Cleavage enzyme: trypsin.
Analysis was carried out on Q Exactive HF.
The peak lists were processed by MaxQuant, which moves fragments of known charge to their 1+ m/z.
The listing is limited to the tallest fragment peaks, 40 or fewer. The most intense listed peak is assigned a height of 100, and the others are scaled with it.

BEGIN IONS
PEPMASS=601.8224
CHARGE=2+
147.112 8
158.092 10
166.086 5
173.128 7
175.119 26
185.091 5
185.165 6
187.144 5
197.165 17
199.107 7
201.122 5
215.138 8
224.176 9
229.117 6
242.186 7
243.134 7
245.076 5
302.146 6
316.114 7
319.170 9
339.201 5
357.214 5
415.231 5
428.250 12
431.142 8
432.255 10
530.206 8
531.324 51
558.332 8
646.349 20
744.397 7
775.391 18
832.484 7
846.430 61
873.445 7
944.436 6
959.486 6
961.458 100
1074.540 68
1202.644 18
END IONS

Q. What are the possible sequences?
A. KLDAEDVIGSR
Chance of being right: 99%

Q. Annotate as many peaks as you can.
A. 961.458 = y9; 1074.540 = y10; 846.430 = y8; 531.324 = y5; 175.119 = y1; 646.349 = y6; 775.391 = y7; 428.250 = b4; 432.255 = y4; 158.092 = y1-NH3; 319.170 = y3; 224.176 = b2-H2O; 431.142 = internal-DAED; 242.186 = b2; 316.114 = internal-DAE; 229.117 = internal-LD; 302.146 = y3-NH3; 944.436 = y9-NH3; 357.214 = b3; 339.201 = b3-H2O; 245.076 = internal-ED; 415.231 = y4-NH3; 201.122 = internal-LD-CO